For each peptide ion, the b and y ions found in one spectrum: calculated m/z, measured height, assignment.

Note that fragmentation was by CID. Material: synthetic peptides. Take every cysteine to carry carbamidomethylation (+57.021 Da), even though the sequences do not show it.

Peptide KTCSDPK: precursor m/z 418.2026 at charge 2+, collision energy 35
147.113 191 y1
230.150 48 b2
239.110 36 b4 2+
244.166 429 y2
296.623 71 b5 2+
303.631 136 y5 2+
345.150 157 b6 2+
354.155 105 y6 2+
359.193 999 y3
390.181 841 b3
446.225 89 y4
477.213 45 b4
592.240 182 b5
606.255 27 y5
689.292 216 b6
707.303 146 y6

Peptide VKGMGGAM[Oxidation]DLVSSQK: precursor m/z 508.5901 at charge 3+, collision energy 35
143.100 1 b3 2+
147.113 8 y1
208.620 4 b4 2+
225.121 8 y4 2+
228.171 65 b2
237.131 4 b5 2+
274.656 40 y5 2+
275.171 18 y2
285.192 16 b3
331.198 21 y6 2+
362.203 128 y3
374.678 40 b8 2+
416.233 43 b4
432.191 220 b9 2+
449.235 852 y4
462.229 127 y8 2+
473.254 38 b5
488.733 557 b10 2+
497.747 80 y9 2+
526.258 15 y10 2+
530.276 62 b6
538.267 213 b11 2+
548.304 999 y5
554.769 76 y11 2+
581.783 69 b12 2+
601.313 100 b7
620.289 10 y12 2+
625.299 29 b13 2+
648.800 229 y13 2+
661.388 121 y6
689.329 59 b14 2+
712.847 55 y14 2+
748.348 41 b8
776.415 129 y7
863.375 79 b9
923.450 9 y8
976.459 91 b10
1075.527 2 b11
1108.530 1 y11
1162.559 1 b12
1296.592 1 y13

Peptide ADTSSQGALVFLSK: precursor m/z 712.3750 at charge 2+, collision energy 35
234.145 125 y2
288.119 51 b3
347.229 190 y3
375.151 31 b4
389.247 1 y7 2+
462.183 53 b5
481.787 9 y9 2+
494.297 999 y4
525.303 28 y10 2+
568.819 18 y11 2+
590.242 205 b6
593.366 334 y5
619.343 332 y12 2+
647.263 54 b7
676.856 33 y13 2+
706.450 86 y6
718.300 18 b8
777.487 144 y7
831.384 164 b9
834.508 765 y8
930.453 488 b10
962.567 302 y9
1049.599 273 y10
1077.521 139 b11
1136.631 122 y11
1190.605 164 b12
1237.679 19 y12
1277.637 46 b13
1352.706 1 y13

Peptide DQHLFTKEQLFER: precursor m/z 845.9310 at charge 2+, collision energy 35
244.093 1 b2
304.162 25 y2
381.152 279 b3
411.211 7 y6 2+
451.230 74 y3
475.259 11 y7 2+
494.236 240 b4
500.248 11 b8 2+
525.783 12 y8 2+
564.278 88 b9 2+
564.314 88 y4
599.317 16 y9 2+
620.820 3 b10 2+
641.304 192 b5
655.859 119 y10 2+
692.373 168 y5
694.354 8 b11 2+
724.388 904 y11 2+
742.352 73 b6
758.875 12 b12 2+
788.418 897 y12 2+
821.415 355 y6
870.447 37 b7
949.510 237 y7
999.489 29 b8
1050.558 578 y8
1127.548 42 b9
1197.626 999 y9
1240.632 74 b10
1310.710 361 y10
1387.700 36 b11
1447.769 41 y11
1516.743 61 b12

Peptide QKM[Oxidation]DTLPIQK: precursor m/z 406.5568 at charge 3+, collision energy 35
129.084 33 b2 2+
138.089 1 y2 2+
147.113 27 y1
194.631 2 y3 2+
202.602 6 b3 2+
243.158 381 y4 2+
257.161 13 b2
260.115 35 b4 2+
275.171 17 y2
299.700 46 y5 2+
310.639 55 b5 2+
350.224 43 y6 2+
367.181 429 b6 2+
388.255 121 y3
404.196 1 b3
415.707 3 b7 2+
472.250 13 b8 2+
481.255 17 y8 2+
485.308 999 y4
519.223 25 b4
536.279 43 b9 2+
545.302 34 y9 2+
598.392 57 y5
620.271 33 b5
699.440 31 y6
733.355 49 b6
814.467 2 y7
943.492 1 b8

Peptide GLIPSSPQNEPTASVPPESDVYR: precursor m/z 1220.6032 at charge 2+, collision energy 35
437.251 24 y3
552.278 9 y4
555.314 11 b6
780.425 8 b8
865.405 6 y7
894.468 6 b9
894.924 6 y16 2+
943.450 80 y17 2+
962.458 999 y8
986.966 34 y18 2+
1023.511 69 b10
1030.482 10 y19 2+
1061.526 48 y9
1079.008 728 y20 2+
1135.550 84 y21 2+
1148.558 130 y10
1192.092 13 y22 2+
1221.611 6 b12
1292.648 54 b13
1320.643 9 y12
1379.680 32 b14
1417.696 250 y13
1478.749 361 b15
1575.801 9 b16
1660.781 23 y15
1788.840 11 y16
1801.897 31 b18
1885.893 67 y17
1888.929 4 b19

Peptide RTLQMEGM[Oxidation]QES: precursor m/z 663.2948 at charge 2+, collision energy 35
235.092 10 y2
258.156 22 b2
315.673 1 b5 2+
363.151 30 y3
371.240 29 b3
380.195 1 b6 2+
482.223 16 b8 2+
499.299 126 b4
510.186 12 y4
546.252 93 b9 2+
567.208 78 y5
610.774 999 b10 2+
630.339 104 b5
696.250 46 y6
759.382 175 b6
816.403 24 b7
827.291 86 y7
955.350 29 y8
963.439 128 b8
1068.434 11 y9
1091.497 103 b9
1169.481 4 y10
1220.540 2 b10

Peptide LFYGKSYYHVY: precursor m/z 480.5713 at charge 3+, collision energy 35
182.081 11 y1
261.160 127 b2
281.150 12 y2
291.140 1 y4 2+
305.173 2 b5 2+
372.671 2 y5 2+
416.187 14 y6 2+
418.208 7 y3
424.223 9 b3
430.221 1 b7 2+
481.245 2 b4
508.745 70 y8 2+
580.282 25 b9 2+
581.272 39 y4
590.277 999 y9 2+
609.340 4 b5
629.816 19 b10 2+
663.811 158 y10 2+
696.372 1 b6
744.335 3 y5
831.367 8 y6
959.462 1 y7
1016.484 1 y8
1022.498 1 b8
1159.557 1 b9

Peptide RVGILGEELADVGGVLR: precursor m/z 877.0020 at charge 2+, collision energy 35
256.177 1 b2
288.203 4 y2
313.198 6 b3
387.271 4 y3
393.727 1 y8 2+
426.282 9 b4
444.293 9 y4
450.269 2 y9 2+
484.282 11 b9 2+
501.314 16 y5
519.801 1 b10 2+
539.366 17 b5
577.314 9 b11 2+
579.312 11 y11 2+
596.388 19 b6
600.383 912 y6
626.848 4 b12 2+
655.359 3 b13 2+
664.364 6 y13 2+
683.870 9 b14 2+
715.410 25 y7
725.430 71 b7
733.404 5 b15 2+
749.417 11 y15 2+
786.447 20 y8
798.951 3 y16 2+
854.473 91 b8
899.531 67 y9
967.557 17 b9
1028.573 66 y10
1038.594 42 b10
1153.621 999 b11
1157.616 17 y11
1214.638 36 y12
1252.690 27 b12
1309.711 20 b13
1327.722 20 y13
1366.733 34 b14
1440.806 6 y14
1465.801 35 b15
1497.827 18 y15
1578.885 56 b16
1596.896 34 y16